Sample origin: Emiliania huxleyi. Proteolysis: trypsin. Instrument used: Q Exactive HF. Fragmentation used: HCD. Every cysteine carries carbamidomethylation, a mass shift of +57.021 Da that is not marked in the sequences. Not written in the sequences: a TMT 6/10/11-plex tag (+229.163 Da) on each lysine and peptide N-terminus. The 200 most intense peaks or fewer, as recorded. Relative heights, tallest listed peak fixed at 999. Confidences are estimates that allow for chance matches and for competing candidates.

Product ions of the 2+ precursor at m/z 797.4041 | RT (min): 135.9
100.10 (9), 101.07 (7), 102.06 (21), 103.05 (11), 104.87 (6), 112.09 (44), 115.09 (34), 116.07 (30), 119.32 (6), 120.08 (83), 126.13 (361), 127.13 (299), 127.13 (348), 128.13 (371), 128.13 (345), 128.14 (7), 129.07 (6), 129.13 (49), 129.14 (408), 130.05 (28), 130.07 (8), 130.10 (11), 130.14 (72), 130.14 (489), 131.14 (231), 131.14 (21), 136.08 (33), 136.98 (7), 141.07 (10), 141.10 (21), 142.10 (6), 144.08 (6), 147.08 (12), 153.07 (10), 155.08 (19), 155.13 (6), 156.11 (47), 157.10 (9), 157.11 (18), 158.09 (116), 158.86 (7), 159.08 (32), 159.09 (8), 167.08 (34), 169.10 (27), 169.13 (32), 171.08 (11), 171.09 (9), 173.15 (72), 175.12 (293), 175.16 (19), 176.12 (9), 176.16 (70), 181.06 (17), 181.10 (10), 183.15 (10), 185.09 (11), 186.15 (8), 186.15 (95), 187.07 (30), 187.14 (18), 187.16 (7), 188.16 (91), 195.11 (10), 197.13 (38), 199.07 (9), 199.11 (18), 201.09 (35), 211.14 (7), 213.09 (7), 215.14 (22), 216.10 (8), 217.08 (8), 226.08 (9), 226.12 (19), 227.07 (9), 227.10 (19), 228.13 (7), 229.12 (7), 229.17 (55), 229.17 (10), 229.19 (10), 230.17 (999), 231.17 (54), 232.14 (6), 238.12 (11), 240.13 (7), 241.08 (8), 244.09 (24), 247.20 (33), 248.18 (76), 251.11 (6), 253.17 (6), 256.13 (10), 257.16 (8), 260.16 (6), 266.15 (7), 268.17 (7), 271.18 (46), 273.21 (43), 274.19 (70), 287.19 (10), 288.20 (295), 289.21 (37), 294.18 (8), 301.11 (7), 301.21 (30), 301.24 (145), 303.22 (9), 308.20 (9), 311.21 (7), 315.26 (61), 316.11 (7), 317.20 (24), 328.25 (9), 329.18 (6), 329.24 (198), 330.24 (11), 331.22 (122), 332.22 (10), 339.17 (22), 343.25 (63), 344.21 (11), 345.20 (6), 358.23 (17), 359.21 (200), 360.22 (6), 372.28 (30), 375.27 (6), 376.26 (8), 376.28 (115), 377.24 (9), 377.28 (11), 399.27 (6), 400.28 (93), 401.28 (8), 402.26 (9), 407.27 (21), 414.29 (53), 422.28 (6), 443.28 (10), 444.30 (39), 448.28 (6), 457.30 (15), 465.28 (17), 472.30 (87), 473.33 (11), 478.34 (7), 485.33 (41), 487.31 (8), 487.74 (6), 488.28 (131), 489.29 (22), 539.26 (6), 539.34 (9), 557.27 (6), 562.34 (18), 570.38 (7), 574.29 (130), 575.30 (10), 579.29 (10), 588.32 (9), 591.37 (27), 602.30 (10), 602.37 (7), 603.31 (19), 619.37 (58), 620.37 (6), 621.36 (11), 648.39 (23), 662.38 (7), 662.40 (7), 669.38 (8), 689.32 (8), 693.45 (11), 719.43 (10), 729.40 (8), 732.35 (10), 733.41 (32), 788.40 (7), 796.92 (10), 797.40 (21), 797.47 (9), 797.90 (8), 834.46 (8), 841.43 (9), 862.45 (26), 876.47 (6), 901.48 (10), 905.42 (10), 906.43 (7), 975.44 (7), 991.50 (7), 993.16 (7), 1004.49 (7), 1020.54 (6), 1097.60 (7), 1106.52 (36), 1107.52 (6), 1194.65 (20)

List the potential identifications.
ELFNEEDAELR
Confidence: 99%

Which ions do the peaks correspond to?
  102.06 immonium E
  112.09 immonium R-NH3
  120.08 immonium F
  126.13 reporter ion
  127.13 reporter ion
  127.13 reporter ion
  128.13 reporter ion
  128.13 reporter ion
  128.14 reporter ion
  129.13 reporter ion
  129.14 reporter ion
  130.14 reporter ion
  130.14 reporter ion
  131.14 reporter ion
  131.14 reporter ion
  157.11 y(1)-H2O
  158.09 y(1)-NH3
  175.12 y(1)
  176.12 y(1) 13C
  230.17 intact tag
  231.17 intact tag 13C
  271.18 y(2)-NH3
  288.20 y(2)
  289.21 y(2) 13C
  316.11 int(EDA)
  331.22 a(1)
  332.22 a(1) 13C
  359.21 b(1)
  360.22 b(1) 13C
  444.30 a(2)
  472.30 b(2)
  488.28 y(4)
  489.29 y(4) 13C
  591.37 a(3)
  603.31 y(5)
  619.37 b(3)
  620.37 b(3) 13C
  732.35 y(6)
  733.41 b(4)
  788.40 precursor-H2O++
  797.40 precursor++
  797.90 precursor++ 13C
  834.46 a(5)
  862.45 b(5)
  975.44 y(8)
  991.50 b(6)
  1106.52 b(7)
  1107.52 b(7) 13C
Probable second peptide in the scan: IAAYAWQGEK, 2+, precursor 797.95. Ions: y(1) 376.28, b(2) 414.29, b(3) 485.33, y(3) 562.34, b(4) 648.39, b(5) 719.43